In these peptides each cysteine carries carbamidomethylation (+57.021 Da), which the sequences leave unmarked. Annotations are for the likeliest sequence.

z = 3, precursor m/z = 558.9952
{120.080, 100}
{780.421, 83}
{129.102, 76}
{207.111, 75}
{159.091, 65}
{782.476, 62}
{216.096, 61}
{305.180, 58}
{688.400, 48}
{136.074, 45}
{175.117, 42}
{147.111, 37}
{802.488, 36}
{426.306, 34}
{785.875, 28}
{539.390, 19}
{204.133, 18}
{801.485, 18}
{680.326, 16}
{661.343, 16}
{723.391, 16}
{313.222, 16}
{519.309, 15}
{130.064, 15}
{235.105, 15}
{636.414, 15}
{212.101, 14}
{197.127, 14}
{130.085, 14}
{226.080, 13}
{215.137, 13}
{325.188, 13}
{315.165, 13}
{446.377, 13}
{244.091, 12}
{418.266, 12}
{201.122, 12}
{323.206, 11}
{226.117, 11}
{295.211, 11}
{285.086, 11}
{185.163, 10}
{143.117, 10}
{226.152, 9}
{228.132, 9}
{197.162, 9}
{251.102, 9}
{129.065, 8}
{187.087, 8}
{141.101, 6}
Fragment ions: {"imm F": 120.08, "y1-H2O": 129.10, "y1-NH3": 130.09, "y1": 147.11, "internal TI-H2O": 197.13, "y4-NH3²⁺": 201.12, "y2": 204.13, "internal TI": 215.14, "internal NE-CO": 216.10, "internal NE-H2O": 226.08, "internal LN": 228.13, "internal NE": 244.09, "b3-H2O": 295.21, "y3": 305.18, "b3": 313.22, "y4": 418.27, "b4": 426.31, "y5": 519.31, "b5": 539.39, "b6-NH3": 636.41, "y7": 723.39, "y8": 780.42, "b7": 782.48}
Putative peptide: KALLLNELGGFTITGK
Match confidence: low
Lower-ranked matches: KALLLNELGGFTLTGK - low
The sequence fits with Ile and with Leu.

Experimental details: The study covers Homo sapiens and Mus musculus. Sample conditions: material: iPSC-derived cardiomyocytes; time: day 12 of differentiation; extract: mitochondria-enriched protein extract. Proteins were proteolysed with trypsin. Note that the instrument was Q Exactive.